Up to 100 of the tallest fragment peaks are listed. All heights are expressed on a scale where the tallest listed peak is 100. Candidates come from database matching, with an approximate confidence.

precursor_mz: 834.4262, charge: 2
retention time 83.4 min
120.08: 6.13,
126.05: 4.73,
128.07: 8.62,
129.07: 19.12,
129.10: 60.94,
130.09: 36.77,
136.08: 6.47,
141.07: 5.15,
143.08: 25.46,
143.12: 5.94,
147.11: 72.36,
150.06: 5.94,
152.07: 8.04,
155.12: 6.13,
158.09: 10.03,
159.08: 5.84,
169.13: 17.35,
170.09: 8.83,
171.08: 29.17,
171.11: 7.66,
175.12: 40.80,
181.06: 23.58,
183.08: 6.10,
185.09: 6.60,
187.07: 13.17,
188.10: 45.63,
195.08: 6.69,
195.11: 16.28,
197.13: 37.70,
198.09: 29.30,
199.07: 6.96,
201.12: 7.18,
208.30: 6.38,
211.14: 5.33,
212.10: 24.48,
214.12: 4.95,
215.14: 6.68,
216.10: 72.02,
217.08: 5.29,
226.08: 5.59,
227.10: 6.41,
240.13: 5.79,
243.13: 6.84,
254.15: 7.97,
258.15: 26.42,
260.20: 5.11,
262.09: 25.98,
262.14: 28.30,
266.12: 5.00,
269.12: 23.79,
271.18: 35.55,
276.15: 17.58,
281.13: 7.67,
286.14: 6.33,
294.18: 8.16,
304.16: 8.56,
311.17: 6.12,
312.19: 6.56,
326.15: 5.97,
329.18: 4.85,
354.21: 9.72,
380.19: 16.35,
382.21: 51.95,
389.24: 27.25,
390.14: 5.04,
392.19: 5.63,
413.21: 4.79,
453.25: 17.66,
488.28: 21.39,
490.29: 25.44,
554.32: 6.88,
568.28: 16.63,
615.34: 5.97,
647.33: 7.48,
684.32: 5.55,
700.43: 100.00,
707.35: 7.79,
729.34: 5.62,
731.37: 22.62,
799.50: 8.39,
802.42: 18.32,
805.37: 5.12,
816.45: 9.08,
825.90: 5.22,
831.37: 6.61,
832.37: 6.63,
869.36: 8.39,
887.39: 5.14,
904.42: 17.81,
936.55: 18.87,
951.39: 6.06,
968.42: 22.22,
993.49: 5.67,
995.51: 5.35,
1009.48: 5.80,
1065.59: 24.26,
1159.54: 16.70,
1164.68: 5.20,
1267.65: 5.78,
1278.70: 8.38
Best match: NM(+15.99)QNVEHVPLTLEK
Probability: 0.99
Chemical formula: C71H118N20O24S; Theoretical neutral mass: 1666.8349 Da; Intensity explained: 38%; Order not fixed by the main ion series: N1-M2, N4-V5, P9-L10
What each peak is: 129.10 [y1-H2O], 130.09 [y1-NH3], 147.11 [y1], 198.09 [b2-CH4SO], 258.15 [y2-H2O], 262.09 [b2], 276.15 [y2], 294.18 [internal PLT-H2O], 312.19 [internal PLT], 326.15 [b3-CH4SO], 389.24 [y3], 390.14 [b3], 490.29 [y4], 554.32 [internal PLTLE], 700.43 [y6], 799.50 [y7], 802.42 [p-CH4SO++], 825.90 [p-NH3++], 869.36 [b7], 904.42 [b8-CH4SO], 936.55 [y8], 951.39 [b8-NH3], 968.42 [b8], 1065.59 [y9], 1278.70 [y11]

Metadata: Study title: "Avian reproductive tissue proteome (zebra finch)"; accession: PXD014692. The sample under study is from Taeniopygia guttata. Recorded for this sample: run type: fraction series; extract: RIPA buffer protein extract, SDS-PAGE in-gel tryptic digest. Proteolysis: trypsin. Acquisition: HCD on Q Exactive.